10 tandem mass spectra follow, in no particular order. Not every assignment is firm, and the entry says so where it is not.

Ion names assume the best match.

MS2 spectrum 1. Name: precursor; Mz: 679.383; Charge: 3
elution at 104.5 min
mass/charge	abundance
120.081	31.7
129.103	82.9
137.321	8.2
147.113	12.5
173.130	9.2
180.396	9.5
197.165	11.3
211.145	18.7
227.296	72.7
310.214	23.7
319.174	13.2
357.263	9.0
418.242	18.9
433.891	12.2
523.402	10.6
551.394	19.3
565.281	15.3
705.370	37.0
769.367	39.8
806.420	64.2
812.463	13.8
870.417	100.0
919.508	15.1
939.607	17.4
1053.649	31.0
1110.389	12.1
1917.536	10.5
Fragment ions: {"y3+ +GSR": 319.17, "y4+ +V": 418.24, "y5+ +M(ox)": 565.28, "y7+ +GF": 769.37, "y8+ +T": 870.42, "b5+": 551.39, "b8+ +FLQ": 939.61, "b9+ +N": 1053.65, "y7-CH4SO+": 705.37, "y8-CH4SO+": 806.42, "y9-CH4SO+": 919.51, "a5+": 523.40, "internal PLV": 310.21, "imm. F": 120.08}
Match: KIPLVFLQNITGFM(ox)VGSR, very likely
Intensity explained: 61%
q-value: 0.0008
Order not shown by the fragments: K1-V5, F6-Q8, G12-F13, G16-R18

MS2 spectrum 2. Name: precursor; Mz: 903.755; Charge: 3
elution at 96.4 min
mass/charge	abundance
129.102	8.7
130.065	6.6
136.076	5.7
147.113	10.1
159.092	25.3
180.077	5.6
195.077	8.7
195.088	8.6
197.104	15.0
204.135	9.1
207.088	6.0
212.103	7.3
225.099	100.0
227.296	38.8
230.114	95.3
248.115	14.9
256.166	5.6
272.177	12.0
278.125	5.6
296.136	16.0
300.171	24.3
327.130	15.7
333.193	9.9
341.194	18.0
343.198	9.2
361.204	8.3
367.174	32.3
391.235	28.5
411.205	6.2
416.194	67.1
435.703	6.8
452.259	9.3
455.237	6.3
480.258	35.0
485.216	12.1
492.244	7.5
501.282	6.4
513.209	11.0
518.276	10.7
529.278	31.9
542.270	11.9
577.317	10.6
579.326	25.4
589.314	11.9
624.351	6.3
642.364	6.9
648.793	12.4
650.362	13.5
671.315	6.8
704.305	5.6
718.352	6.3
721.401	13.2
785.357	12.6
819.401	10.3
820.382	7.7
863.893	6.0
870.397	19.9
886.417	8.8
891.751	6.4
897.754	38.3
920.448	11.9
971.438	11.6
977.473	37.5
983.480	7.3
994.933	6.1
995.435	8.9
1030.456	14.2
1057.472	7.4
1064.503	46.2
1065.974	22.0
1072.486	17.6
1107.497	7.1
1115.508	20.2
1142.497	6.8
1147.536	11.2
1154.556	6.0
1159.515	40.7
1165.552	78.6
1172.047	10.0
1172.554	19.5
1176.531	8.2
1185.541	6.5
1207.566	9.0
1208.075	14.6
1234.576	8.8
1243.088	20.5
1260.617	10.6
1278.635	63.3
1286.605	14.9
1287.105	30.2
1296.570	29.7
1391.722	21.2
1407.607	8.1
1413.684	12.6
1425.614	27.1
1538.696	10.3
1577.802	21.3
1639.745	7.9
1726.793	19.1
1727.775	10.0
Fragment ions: {"y1+ +K": 147.11, "y2+ +G": 204.14, "y3+ +H": 341.19, "y4+ +N": 455.24, "y5+ +S": 542.27, "y6+ +E": 671.32, "y7+ +N": 785.36, "y8+ +W": 971.44, "y9+ +T": 1072.49, "y10+ +S": 1159.52, "y11+ +H": 1296.57, "y11++": 648.79, "y12+ +E": 1425.61, "y13+ +I": 1538.70, "y14+ +T": 1639.75, "y14++": 820.38, "y15+ +S": 1726.79, "y15++": 863.89, "y17++ +C(mmts)I": 994.93, "y18++ +A": 1030.46, "y19++ +A": 1065.97, "y20++ +V": 1115.51, "y21++ +L": 1172.05, "y22++ +A": 1207.57, "y23++ +A": 1243.09, "y24++ +S": 1286.61, "b2+ +HS": 225.10, "b3+ +A": 296.14, "b4+ +A": 367.17, "b5+ +L": 480.26, "b6+ +V": 579.33, "b7+ +A": 650.36, "b8+ +A": 721.40, "b8++": 361.20, "b9+ +C(mmts)": 870.40, "b9++": 435.70, "b10+ +I": 983.48, "b10++": 492.24, "b14+": 1413.68, "b16++ +HS": 819.40, "y1-H2O+": 129.10, "y10-NH3+": 1142.50, "y12-H2O+": 1407.61, "y12-H2O++": 704.31, "y23-NH3++": 1234.58, "b2-H2O+": 207.09, "b3-H2O+": 278.13, "b22-NH3++": 1176.53, "a2+": 197.10, "a5+": 452.26, "precursor-H2O+++": 897.75, "internal HG": 195.09, "internal SAA-H2O": 212.10, "internal SAA": 230.11, "internal AAL": 256.17, "internal SAAL": 343.20, "imm. W": 159.09, "y17++ isotope": 995.44, "y21++ isotope": 1172.55, "y22++ isotope": 1208.08, "y24++ isotope": 1287.11}
Match: HSAALVAAC(mmts)ISTIEHSTWNESNHGK, near certain
Intensity explained: 59%
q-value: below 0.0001
Order not shown by the fragments: none

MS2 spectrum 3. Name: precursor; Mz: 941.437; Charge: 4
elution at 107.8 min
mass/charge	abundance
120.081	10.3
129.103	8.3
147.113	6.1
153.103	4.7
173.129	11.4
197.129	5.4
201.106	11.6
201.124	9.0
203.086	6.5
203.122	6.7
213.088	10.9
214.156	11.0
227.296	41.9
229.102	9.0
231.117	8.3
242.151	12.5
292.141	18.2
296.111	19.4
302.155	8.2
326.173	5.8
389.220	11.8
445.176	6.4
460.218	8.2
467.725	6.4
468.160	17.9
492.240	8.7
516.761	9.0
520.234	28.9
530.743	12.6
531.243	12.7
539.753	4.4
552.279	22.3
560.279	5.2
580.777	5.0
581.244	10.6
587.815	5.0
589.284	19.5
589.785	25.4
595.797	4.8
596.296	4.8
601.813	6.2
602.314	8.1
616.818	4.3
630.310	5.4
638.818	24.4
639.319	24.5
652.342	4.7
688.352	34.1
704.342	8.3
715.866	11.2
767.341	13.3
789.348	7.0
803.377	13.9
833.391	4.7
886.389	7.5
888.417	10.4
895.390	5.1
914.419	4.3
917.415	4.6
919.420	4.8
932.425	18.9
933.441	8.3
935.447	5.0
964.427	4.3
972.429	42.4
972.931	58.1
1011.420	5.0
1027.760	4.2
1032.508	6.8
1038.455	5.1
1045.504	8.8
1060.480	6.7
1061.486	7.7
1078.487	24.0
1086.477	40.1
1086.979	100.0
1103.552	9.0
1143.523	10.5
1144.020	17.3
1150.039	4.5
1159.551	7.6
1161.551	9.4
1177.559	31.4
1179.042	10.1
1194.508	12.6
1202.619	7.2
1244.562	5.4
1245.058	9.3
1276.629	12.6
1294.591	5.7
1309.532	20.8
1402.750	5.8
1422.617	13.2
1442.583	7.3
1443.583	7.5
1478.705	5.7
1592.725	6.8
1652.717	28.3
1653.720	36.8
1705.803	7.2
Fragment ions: {"y1+ +K": 147.11, "y2+ +C(mmts)": 296.11, "y4+ +GD": 468.16, "y5+ +L": 581.24, "y7+ +SV": 767.34, "y9+ +ED": 1011.42, "y13+": 1442.58, "y15+ +PI": 1652.72, "y16++ +H": 895.39, "y18++ +PG": 972.43, "y20++ +PM": 1086.48, "b2+ +QI": 242.15, "b3+ +F": 389.22, "b6+ +PAM(ox)": 704.34, "b7+ +E": 833.39, "b10+ +TSG": 1078.49, "b11+ +V": 1177.56, "b12+ +V": 1276.63, "b14+ +MA": 1478.71, "y1-H2O+": 129.10, "y16-H2O++": 886.39, "b8-NH3+": 917.42, "b10-H2O+": 1060.48, "b11-H2O+": 1159.55, "a2+": 214.16, "internal PGH": 292.14, "internal VMA": 302.16, "internal PAM(ox)E": 445.18, "internal PMPGH": 520.23, "imm. F": 120.08, "y18++ isotope": 972.93, "b10-H2O+ isotope": 1061.49, "y20++ isotope": 1086.98, "y13+ isotope": 1443.58, "y15+ isotope": 1653.72}
Match: QIFPAM(ox)ETSGVVMAIPMPGHPISSQEEDSVLGDC(mmts)K, near certain
Intensity explained: 49%
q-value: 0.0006
Order not shown by the fragments: Q1-I2, P4-M6, T8-G10, M13-A14, P16-M17, P18-G19, P21-I22, S23-E26, E27-D28, S29-V30, G32-D33

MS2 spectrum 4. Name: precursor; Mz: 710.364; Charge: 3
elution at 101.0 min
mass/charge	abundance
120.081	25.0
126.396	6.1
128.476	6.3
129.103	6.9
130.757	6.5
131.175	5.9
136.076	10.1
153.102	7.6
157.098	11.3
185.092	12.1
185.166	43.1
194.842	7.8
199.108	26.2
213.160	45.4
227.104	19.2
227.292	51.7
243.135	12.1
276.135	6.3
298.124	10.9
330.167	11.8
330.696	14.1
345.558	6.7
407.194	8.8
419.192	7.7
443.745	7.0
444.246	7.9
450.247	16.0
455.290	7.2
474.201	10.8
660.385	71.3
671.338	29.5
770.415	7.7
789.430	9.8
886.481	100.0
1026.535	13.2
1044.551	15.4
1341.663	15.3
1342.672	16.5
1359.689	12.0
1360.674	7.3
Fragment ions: {"y3+ +FQR": 450.25, "y5+ +PL": 660.39, "y5++": 330.70, "y6+ +E": 789.43, "y7+ +P": 886.48, "y7++": 443.75, "y9+ +GT": 1044.55, "y12+ +PSM": 1359.69, "b2+ +IV": 213.16, "b4+ +LE": 455.29, "b7+ +SPM": 770.42, "y9-H2O+": 1026.54, "y12-H2O+": 1341.66, "y12-H2O++": 671.34, "a2+": 185.17, "internal SP-CO": 157.10, "internal SP": 185.09, "internal TP": 199.11, "internal PE": 227.10, "internal LE": 243.14, "internal FQ": 276.14, "internal LES": 330.17, "internal PSMGT": 474.20, "imm. F": 120.08, "y7++ isotope": 444.25, "y12-H2O+ isotope": 1342.67}
Match: IVLESPMPSMGTPEPLFQR, very likely
Intensity explained: 79%
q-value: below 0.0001
Order not shown by the fragments: I1-V2, L3-E4, S5-M7, P8-M10, G11-T12, P15-L16, F17-R19

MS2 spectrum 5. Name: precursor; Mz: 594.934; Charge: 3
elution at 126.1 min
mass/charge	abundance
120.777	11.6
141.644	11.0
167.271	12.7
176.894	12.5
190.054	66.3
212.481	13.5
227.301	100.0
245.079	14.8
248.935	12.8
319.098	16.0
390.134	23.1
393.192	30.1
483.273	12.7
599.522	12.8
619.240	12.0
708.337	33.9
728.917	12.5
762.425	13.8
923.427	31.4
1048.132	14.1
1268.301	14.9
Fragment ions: {"y3+ +SMR": 393.19, "y6+ +LSD": 708.34, "y8+ +SQ": 923.43, "b1+ +(ac)-M(ox)": 190.05, "b2+ +E": 319.10, "b3+ +A": 390.13, "internal DE": 245.08}
Match: (ac)-M(ox)EAIDELSQLSDSMR, very likely
Intensity explained: 45%
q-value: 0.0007
Order not shown by the fragments: I4-L7, S8-Q9, L10-D12, S13-R15

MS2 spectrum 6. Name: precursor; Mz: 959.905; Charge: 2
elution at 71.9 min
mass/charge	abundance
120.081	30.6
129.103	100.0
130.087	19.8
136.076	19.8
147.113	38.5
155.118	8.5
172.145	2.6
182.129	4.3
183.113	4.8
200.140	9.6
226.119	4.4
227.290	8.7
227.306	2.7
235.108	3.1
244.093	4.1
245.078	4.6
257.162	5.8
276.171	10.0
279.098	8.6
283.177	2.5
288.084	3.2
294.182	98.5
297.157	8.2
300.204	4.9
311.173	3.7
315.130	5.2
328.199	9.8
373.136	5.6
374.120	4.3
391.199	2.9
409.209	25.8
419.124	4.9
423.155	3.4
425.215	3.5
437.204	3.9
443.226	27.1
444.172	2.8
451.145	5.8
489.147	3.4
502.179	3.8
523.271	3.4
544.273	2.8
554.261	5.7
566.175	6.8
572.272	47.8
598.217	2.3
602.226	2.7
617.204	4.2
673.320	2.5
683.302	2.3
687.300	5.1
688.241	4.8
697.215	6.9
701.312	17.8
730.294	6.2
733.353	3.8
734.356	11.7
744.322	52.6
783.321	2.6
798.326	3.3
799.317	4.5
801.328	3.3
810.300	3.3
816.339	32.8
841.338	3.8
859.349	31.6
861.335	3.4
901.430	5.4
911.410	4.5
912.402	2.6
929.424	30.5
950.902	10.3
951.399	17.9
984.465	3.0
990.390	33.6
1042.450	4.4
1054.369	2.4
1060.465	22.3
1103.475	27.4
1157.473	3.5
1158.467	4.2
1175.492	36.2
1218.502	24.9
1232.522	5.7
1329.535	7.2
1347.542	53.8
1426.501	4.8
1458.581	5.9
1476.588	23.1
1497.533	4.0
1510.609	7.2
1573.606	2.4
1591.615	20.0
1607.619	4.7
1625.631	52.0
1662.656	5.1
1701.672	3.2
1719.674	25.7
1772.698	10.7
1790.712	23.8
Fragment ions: {"y1+ +K": 147.11, "y2+ +F": 294.18, "y3+ +D": 409.21, "y5+ +DY": 687.30, "y6+ +G": 744.32, "y7+ +D": 859.35, "y8+ +M": 990.39, "y9+ +L": 1103.48, "y10+ +D": 1218.50, "y12+ +EE": 1476.59, "y13+ +D": 1591.62, "y14+ +A": 1662.66, "y15+ +G": 1719.67, "y16+ +A": 1790.71, "b2+ +KA": 200.14, "b3+ +G": 257.16, "b4+ +A": 328.20, "b5+ +D": 443.23, "b6+ +E": 572.27, "b7+ +E": 701.31, "b8+ +D": 816.34, "b9+ +L": 929.42, "b10+ +M": 1060.47, "b11+ +D": 1175.49, "b12+ +G": 1232.52, "b13+ +D": 1347.54, "b14+ +Y": 1510.61, "b15+ +D": 1625.63, "b16+ +F": 1772.70, "y1-H2O+": 129.10, "y1-NH3+": 130.09, "y2-H2O+": 276.17, "y3-H2O+": 391.20, "y7-H2O+": 841.34, "y12-H2O+": 1458.58, "y13-H2O+": 1573.61, "y15-H2O+": 1701.67, "b2-H2O+": 182.13, "b2-NH3+": 183.11, "b4-NH3+": 311.17, "b5-H2O+": 425.22, "b6-H2O+": 554.26, "b7-H2O+": 683.30, "b8-H2O+": 798.33, "b8-NH3+": 799.32, "b9-H2O+": 911.41, "b9-NH3+": 912.40, "b10-H2O+": 1042.45, "b11-H2O+": 1157.47, "b11-NH3+": 1158.47, "b13-H2O+": 1329.54, "b15-H2O+": 1607.62, "a2+": 172.15, "a4+": 300.20, "a6+": 544.27, "a7+": 673.32, "a9+": 901.43, "precursor-H2O++": 950.90, "precursor-NH3++": 951.40, "internal GAD": 244.09, "internal DE": 245.08, "internal DY": 279.10, "internal DGD": 288.08, "internal AGAD": 315.13, "internal GADE": 373.14, "internal DEE": 374.12, "internal MDGD": 419.12, "internal DGDY": 451.15, "internal DEED": 489.15, "imm. F": 120.08, "imm. Y": 136.08}
Match: KAGADEEDLMDGDYDFK, near certain
Intensity explained: 90%
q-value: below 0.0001
Order not shown by the fragments: none

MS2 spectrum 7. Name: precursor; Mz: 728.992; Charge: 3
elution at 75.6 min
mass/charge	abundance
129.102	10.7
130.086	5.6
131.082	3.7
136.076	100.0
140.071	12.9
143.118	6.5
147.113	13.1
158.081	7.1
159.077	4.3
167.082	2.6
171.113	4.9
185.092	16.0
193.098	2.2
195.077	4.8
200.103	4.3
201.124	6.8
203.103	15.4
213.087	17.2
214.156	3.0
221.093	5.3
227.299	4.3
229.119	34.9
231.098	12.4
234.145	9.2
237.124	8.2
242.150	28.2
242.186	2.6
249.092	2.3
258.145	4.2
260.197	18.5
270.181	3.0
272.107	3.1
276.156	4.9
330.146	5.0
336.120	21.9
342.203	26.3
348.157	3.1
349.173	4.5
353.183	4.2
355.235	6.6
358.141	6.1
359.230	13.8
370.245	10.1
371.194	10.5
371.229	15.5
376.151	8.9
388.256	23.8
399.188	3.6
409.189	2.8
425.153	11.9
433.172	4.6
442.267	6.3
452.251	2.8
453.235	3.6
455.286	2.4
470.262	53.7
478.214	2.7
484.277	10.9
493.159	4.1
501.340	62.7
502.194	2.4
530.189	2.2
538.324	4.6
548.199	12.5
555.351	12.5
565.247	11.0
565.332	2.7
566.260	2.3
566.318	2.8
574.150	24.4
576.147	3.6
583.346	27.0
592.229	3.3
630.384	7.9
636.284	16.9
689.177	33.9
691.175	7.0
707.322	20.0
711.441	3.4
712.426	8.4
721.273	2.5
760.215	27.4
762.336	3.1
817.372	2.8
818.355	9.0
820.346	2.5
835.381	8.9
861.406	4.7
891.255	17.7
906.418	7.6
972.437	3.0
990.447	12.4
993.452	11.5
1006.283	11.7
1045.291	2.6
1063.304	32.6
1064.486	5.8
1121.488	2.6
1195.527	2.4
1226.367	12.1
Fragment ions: {"y1+ +K": 147.11, "y2+ +S": 234.15, "y3+ +D": 349.17, "y4+ +E": 478.21, "y5+ +S": 565.25, "y6+ +A": 636.28, "y7+ +A": 707.32, "y8+ +Q": 835.38, "y9+ +A": 906.42, "y10+ +S": 993.45, "y11+ +A": 1064.49, "y12+ +M": 1195.53, "b2+ +GL": 171.11, "b3+ +V": 270.18, "b4+ +T": 371.23, "b7+ +M(ox)ED": 762.34, "b8+ +V": 861.41, "b9+ +E": 990.45, "b10+ +M": 1121.49, "y1-H2O+": 129.10, "y1-NH3+": 130.09, "y4-NH3++": 231.10, "y8-H2O+": 817.37, "y8-NH3+": 818.36, "y8-H2O++": 409.19, "b9-H2O+": 972.44, "a2+": 143.12, "a3+": 242.19}
Match: GLVTM(ox)EDVEMASAQAASEDSK, near certain
Intensity explained: 19%
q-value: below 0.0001
Order not shown by the fragments: G1-L2, M5-D7

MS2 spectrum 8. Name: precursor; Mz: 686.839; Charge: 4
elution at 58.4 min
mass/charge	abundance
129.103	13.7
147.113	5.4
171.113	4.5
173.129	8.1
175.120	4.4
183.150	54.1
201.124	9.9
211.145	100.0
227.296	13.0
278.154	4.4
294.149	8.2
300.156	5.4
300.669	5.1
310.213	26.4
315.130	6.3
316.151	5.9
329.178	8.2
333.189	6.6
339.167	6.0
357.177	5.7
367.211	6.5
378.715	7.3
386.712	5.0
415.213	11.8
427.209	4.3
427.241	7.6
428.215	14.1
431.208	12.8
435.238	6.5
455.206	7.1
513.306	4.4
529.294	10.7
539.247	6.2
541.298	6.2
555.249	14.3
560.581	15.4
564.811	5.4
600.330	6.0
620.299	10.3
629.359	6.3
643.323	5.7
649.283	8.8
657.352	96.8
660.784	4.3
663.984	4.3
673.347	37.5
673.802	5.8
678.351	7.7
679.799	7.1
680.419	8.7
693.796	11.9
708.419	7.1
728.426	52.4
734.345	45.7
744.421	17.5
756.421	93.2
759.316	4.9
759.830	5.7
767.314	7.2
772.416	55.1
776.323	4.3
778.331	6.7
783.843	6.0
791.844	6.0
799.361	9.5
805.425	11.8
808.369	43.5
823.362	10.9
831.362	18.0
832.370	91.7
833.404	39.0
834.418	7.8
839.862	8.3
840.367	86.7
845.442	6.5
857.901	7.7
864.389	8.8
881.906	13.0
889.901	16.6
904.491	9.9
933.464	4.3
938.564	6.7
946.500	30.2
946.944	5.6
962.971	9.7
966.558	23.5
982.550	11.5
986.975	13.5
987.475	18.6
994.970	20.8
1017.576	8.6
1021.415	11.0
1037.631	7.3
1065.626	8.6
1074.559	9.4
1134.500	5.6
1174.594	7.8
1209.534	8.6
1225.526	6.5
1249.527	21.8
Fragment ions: {"y1+ +K": 147.11, "y2+ +M(ox)": 294.15, "y3+ +H": 431.21, "y10+": 1225.53, "y13++ +GYH": 791.84, "y14++ +P": 840.37, "y14+++": 560.58, "y15++ +V": 889.90, "y17++ +PL": 994.97, "b5+": 529.29, "b6+ +A": 600.33, "b6++": 300.67, "b7+ +G": 657.35, "b7++": 329.18, "b8+ +V": 756.42, "b8++": 378.72, "b9++ +P": 427.24, "b10+ +L": 966.56, "b11+ +V": 1065.63, "y1-H2O+": 129.10, "y3-CH4SO+": 367.21, "y14-CH4SO++": 808.37, "y14-H2O++": 831.36, "y15-CH4SO++": 857.90, "y17-CH4SO++": 962.97, "a7+": 629.36, "a8+": 728.43, "a10+": 938.56, "a11+": 1037.63, "internal VPL": 310.21, "internal QDI": 357.18, "internal PGYH": 455.21, "internal PGYHGH": 649.28}
Match: RIMGAAGVPLVPGYHGHEQDIDHM(ox)K, likely; or RIMGAAGVPLVP(ox)GYHGHEQDIDHMK, long shot
The fragments leave the site open.

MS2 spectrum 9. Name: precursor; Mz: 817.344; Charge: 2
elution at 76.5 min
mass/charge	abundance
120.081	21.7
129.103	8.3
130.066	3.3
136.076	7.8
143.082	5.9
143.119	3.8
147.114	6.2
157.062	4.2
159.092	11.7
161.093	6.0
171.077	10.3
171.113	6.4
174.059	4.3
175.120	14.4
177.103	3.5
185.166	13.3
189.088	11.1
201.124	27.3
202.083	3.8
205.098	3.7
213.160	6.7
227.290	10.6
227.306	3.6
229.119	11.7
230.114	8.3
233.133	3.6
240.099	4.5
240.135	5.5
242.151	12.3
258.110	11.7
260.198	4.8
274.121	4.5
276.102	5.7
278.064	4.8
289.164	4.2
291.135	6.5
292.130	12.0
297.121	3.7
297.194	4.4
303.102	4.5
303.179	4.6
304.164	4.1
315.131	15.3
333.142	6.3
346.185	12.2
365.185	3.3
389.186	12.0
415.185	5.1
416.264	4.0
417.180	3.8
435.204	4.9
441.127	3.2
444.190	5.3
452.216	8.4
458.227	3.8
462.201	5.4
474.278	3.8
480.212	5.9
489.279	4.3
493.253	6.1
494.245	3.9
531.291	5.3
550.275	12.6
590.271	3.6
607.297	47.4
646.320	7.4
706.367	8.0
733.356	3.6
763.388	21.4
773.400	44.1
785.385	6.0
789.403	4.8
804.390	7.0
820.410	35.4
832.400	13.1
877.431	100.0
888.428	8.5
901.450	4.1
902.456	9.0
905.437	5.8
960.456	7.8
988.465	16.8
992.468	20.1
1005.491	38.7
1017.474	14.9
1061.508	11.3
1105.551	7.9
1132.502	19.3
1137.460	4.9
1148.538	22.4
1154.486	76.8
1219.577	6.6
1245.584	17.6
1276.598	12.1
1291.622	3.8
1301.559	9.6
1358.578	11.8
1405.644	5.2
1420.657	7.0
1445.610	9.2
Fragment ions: {"y1+ +R": 175.12, "y3+ +GG": 289.16, "y4+ +G": 346.19, "y5+ +F": 493.25, "y6+ +G": 550.28, "y7+ +G": 607.30, "y8+ +V": 706.37, "y9+ +G": 763.39, "y10+ +G": 820.41, "y11+ +G": 877.43, "y12+ +Q": 1005.49, "y13+ +C(mmts)": 1154.49, "y14+ +F": 1301.56, "y15+ +G": 1358.58, "y16+ +S": 1445.61, "b2+ +ST": 189.09, "b4+ +SG": 333.14, "b5+ +F": 480.21, "y7-NH3+": 590.27, "y12-NH3+": 988.47, "y13-NH3+": 1137.46, "b2-H2O+": 171.08, "b3-H2O+": 258.11, "b4-H2O+": 315.13, "b5-H2O+": 462.20, "a2+": 161.09, "a5+": 452.22, "internal GF-CO": 177.10, "internal GF": 205.10, "internal SGF-H2O": 274.12, "internal C(mmts)Q": 278.06, "internal SGF": 292.13, "internal SGFC(mmts)": 441.13, "imm. F": 120.08}
Match: STSGFC(mmts)QGGGVGGFGGGR, near certain
Intensity explained: 51%
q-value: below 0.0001
Order not shown by the fragments: S1-T2

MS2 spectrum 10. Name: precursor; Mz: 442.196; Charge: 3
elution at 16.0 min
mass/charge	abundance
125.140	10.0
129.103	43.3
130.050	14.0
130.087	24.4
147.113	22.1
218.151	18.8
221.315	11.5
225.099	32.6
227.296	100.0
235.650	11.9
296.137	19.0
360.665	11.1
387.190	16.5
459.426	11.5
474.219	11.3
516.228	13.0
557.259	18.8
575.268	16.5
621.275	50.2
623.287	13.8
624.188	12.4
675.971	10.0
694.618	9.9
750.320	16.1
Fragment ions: {"y1+ +K": 147.11, "y5+": 621.28, "y6+ +E": 750.32, "b4+": 474.22, "b5+ +T": 575.27, "y1-H2O+": 129.10, "y1-NH3+": 130.09, "y3-H2O+": 387.19, "y4-H2O+": 516.23, "b5-H2O+": 557.26}
Match: KSEETESEEEK, very likely
Intensity explained: 45%
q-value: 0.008
Order not shown by the fragments: K1-E4, S7-E10

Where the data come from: The sample was sourced from Arabidopsis thaliana. Conditions of this sample: strain: Col-0; material: seedlings, 7-day-old; extract: streptavidin pull-down of biotinylated proteins, on-bead trypsin digest. Protein digestion was performed with trypsin. The instrument in this experiment was Orbitrap Exploris 480; ions were fragmented by HCD.